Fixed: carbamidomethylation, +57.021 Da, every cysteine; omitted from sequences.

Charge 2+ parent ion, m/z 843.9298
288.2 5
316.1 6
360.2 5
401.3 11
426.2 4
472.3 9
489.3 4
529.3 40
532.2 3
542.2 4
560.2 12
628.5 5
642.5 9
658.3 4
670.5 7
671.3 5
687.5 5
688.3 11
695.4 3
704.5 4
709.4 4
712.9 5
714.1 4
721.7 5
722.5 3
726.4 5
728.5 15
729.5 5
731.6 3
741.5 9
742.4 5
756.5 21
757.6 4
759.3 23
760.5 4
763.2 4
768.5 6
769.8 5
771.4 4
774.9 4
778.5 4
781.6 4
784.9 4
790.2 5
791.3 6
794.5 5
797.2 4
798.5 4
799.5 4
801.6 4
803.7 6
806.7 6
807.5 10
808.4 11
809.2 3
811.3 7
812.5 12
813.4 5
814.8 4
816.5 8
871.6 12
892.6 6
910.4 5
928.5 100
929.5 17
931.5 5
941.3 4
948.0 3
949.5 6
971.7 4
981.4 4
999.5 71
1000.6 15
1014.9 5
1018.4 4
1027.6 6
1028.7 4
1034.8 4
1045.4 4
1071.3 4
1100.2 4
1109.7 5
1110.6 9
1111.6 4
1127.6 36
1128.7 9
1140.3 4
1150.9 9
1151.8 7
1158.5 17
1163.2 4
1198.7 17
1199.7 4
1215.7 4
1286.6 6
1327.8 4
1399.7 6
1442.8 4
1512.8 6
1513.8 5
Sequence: MLDEAQAGDNIGALLR
Estimated probability: 0.99
Runners-up: -
Modifications: none
Calculated monoisotopic mass: 1685.8407 Da
Error: +2.6 ppm
Share of listed intensity explained: 61%
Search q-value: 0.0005
Peak assignments:
288.2 y2
401.3 y3
472.3 y4
529.3 y5
642.5 y6
756.5 y7
871.6 y8
928.5 y9
999.5 y10
1127.6 y11
1198.7 y12
1327.8 y13
1442.8 y14
360.2 b3
489.3 b4
560.2 b5
688.3 b6
759.3 b7
931.5 b9
1045.4 b10
1158.5 b11
1286.6 b13
1399.7 b14
1512.8 b15
910.4 y9-H2O
981.4 y10-H2O
1110.6 y11-NH3
542.2 b5-H2O
532.2 a5
757.6 y7 iso1
929.5 y9 iso1
1000.6 y10 iso1
1111.6 y11-NH3 iso1
1128.7 y11 iso1
1199.7 y12 iso1
1513.8 b15 iso1

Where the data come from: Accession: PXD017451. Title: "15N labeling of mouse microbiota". Conditions of this sample: organism: Mus musculus gut microbiota; material: stool; treatment: 15N-labelled diet; mixture: labelled sample plus unlabelled day 0 reference. Protease used: trypsin. Run on LTQ Orbitrap Elite, fragmented with CID. Low-resolution MS/MS; allow 0.5 m/z on fragment masses.